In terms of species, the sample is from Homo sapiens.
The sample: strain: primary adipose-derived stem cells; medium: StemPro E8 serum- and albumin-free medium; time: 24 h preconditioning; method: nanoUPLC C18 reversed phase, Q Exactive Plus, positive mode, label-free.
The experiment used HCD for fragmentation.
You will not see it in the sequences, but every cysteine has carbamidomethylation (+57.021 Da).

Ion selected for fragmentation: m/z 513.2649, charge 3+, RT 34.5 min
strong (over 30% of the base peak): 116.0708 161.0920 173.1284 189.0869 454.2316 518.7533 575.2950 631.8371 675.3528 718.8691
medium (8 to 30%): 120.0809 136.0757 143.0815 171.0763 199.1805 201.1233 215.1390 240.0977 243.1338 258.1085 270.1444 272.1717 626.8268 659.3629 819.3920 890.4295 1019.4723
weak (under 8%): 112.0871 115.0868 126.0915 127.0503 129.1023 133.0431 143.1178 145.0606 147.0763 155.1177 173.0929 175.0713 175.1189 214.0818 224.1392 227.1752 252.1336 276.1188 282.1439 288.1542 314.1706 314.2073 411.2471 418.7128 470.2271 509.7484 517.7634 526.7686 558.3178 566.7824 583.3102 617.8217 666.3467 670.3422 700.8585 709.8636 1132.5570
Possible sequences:
#1 TSSLLEACTFRRP | near certain
Modified residues: only the fixed ones
Theoretical neutral mass: 1536.7719 Da
Intensity explained: 85%
Cleavages seen: 9 of 12
Protein match: Serotransferrin (TF, P02787)
Location: 686-698
Identified fragments: 112.0871 is imm R-NH3, 116.0708 is y1, 120.0809 is imm F, 133.0431 is imm C(cam), 147.0763 is int SS-CO, 161.0920 is a2, 171.0763 is b2-H2O, 173.1284 is int SL-CO, 175.0713 is int SS, 189.0869 is b2, 199.1805 is int LL-CO, 201.1233 is int SL, 215.1390 is int LE-CO, 227.1752 is int LL, 243.1338 is int LE, 258.1085 is b3-H2O, 270.1444 is int SSL-H2O, 272.1717 is y2, 276.1188 is b3, 288.1542 is int SSL, 314.1706 is int LEA, 314.2073 is int SLL, 411.2471 is y3-NH3, 418.7128 is y6^2, 454.2316 is y7^2, 509.7484 is y8-H2O^2, 518.7533 is y8^2, 558.3178 is y4-NH3, 566.7824 is y9-NH3^2, 575.2950 is y9^2, 631.8371 is y10^2, 659.3629 is y5-NH3, 666.3467 is y11-H2O^2, 675.3528 is y11^2, 709.8636 is y12-H2O^2, 718.8691 is y12^2, 819.3920 is y6-NH3, 890.4295 is y7-NH3, 1019.4723 is y8-NH3, 1132.5570 is y9-NH3